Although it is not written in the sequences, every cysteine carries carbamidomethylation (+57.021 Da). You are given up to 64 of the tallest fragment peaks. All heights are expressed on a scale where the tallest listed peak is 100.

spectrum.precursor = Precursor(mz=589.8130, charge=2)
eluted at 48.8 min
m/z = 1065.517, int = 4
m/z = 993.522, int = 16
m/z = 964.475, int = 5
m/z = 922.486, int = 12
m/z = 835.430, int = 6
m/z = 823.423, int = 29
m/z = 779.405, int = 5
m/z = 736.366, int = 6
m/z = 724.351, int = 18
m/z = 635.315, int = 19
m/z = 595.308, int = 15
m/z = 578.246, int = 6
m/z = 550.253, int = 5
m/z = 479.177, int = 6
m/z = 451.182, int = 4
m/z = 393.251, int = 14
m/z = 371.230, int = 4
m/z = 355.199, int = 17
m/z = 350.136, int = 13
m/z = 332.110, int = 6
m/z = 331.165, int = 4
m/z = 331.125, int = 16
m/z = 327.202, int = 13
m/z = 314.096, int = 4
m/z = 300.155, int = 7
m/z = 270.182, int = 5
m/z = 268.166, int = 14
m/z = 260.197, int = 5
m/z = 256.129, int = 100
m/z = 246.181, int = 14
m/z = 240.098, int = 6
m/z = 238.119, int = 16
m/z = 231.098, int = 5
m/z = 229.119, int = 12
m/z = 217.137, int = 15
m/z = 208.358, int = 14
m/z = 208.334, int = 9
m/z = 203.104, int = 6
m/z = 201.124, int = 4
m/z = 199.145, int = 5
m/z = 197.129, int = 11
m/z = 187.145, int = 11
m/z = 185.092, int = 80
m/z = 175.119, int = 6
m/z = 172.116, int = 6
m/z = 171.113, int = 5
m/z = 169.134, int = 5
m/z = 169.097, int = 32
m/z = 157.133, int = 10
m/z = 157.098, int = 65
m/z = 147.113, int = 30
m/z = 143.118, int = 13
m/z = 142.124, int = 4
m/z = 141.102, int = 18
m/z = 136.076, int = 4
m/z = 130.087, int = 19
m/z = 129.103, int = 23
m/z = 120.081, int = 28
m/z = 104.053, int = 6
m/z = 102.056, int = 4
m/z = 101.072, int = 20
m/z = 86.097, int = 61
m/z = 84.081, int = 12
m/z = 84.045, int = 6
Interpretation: ITEVTPESFR
Reliability: 0.95
Precursor mass error: +11.5 ppm
Share of listed intensity explained: 17%
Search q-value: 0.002
Interpreted peaks:
m/z = 1065.517, int = 4, annotation = y9+
m/z = 993.522, int = 16, annotation = unassigned
m/z = 964.475, int = 5, annotation = y8+
m/z = 922.486, int = 12, annotation = unassigned
m/z = 835.430, int = 6, annotation = y7+
m/z = 823.423, int = 29, annotation = unassigned
m/z = 779.405, int = 5, annotation = unassigned
m/z = 736.366, int = 6, annotation = y6+
m/z = 724.351, int = 18, annotation = unassigned
m/z = 635.315, int = 19, annotation = y5+
m/z = 595.308, int = 15, annotation = unassigned
m/z = 578.246, int = 6, annotation = unassigned
m/z = 550.253, int = 5, annotation = unassigned
m/z = 479.177, int = 6, annotation = unassigned
m/z = 451.182, int = 4, annotation = unassigned
m/z = 393.251, int = 14, annotation = unassigned
m/z = 371.230, int = 4, annotation = unassigned
m/z = 355.199, int = 17, annotation = unassigned
m/z = 350.136, int = 13, annotation = unassigned
m/z = 332.110, int = 6, annotation = unassigned
m/z = 331.165, int = 4, annotation = unassigned
m/z = 331.125, int = 16, annotation = unassigned
m/z = 327.202, int = 13, annotation = unassigned
m/z = 314.096, int = 4, annotation = unassigned
m/z = 300.155, int = 7, annotation = unassigned
m/z = 270.182, int = 5, annotation = unassigned
m/z = 268.166, int = 14, annotation = unassigned
m/z = 260.197, int = 5, annotation = unassigned
m/z = 256.129, int = 100, annotation = unassigned
m/z = 246.181, int = 14, annotation = unassigned
m/z = 240.098, int = 6, annotation = unassigned
m/z = 238.119, int = 16, annotation = unassigned
m/z = 231.098, int = 5, annotation = unassigned
m/z = 229.119, int = 12, annotation = unassigned
m/z = 217.137, int = 15, annotation = unassigned
m/z = 208.358, int = 14, annotation = unassigned
m/z = 208.334, int = 9, annotation = unassigned
m/z = 203.104, int = 6, annotation = unassigned
m/z = 201.124, int = 4, annotation = unassigned
m/z = 199.145, int = 5, annotation = unassigned
m/z = 197.129, int = 11, annotation = b2-H2O+
m/z = 187.145, int = 11, annotation = a2+
m/z = 185.092, int = 80, annotation = unassigned
m/z = 175.119, int = 6, annotation = y1+
m/z = 172.116, int = 6, annotation = unassigned
m/z = 171.113, int = 5, annotation = unassigned
m/z = 169.134, int = 5, annotation = unassigned
m/z = 169.097, int = 32, annotation = unassigned
m/z = 157.133, int = 10, annotation = unassigned
m/z = 157.098, int = 65, annotation = unassigned
m/z = 147.113, int = 30, annotation = unassigned
m/z = 143.118, int = 13, annotation = unassigned
m/z = 142.124, int = 4, annotation = unassigned
m/z = 141.102, int = 18, annotation = unassigned
m/z = 136.076, int = 4, annotation = unassigned
m/z = 130.087, int = 19, annotation = unassigned
m/z = 129.103, int = 23, annotation = unassigned
m/z = 120.081, int = 28, annotation = Imm-F
m/z = 104.053, int = 6, annotation = unassigned
m/z = 102.056, int = 4, annotation = Imm-E
m/z = 101.072, int = 20, annotation = unassigned
m/z = 86.097, int = 61, annotation = Imm-L/I
m/z = 84.081, int = 12, annotation = unassigned
m/z = 84.045, int = 6, annotation = Imm-E-H2O
Probable second peptide in the scan: SPAVVESDFVK (2+), giving y1+ 147.113, b2+ 185.092, y2+ 246.181, b3+ 256.129, b4+ 355.199, y3+ 393.251, y5+ 595.308, y6+ 724.351, y7+ 823.423, y8+ 922.486, y9+ 993.522

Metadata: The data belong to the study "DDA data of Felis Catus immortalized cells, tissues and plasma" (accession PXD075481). Source species: Felis catus. The sample: material: brain tissue; health: healthy. Cleavage enzyme: trypsin. The mass spectrometer used was Q Exactive HF, with HCD as the fragmentation method.